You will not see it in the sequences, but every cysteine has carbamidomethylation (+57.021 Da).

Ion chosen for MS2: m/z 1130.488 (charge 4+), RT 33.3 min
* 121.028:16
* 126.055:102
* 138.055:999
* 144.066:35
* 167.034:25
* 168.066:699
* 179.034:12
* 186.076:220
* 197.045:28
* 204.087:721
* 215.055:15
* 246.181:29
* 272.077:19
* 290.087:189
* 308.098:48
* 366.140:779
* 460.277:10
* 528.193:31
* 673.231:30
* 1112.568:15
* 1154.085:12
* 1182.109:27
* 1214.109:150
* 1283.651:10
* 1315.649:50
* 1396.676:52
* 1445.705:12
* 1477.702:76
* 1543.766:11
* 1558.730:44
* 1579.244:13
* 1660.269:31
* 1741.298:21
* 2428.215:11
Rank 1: no confident match
Observed mass: 4517.923 Da

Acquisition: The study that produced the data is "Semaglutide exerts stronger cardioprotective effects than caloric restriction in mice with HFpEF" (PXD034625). Taxon: Mus musculus. Sample conditions: material: blood plasma. Protease for the digest: trypsin. Fragmentation used: HCD.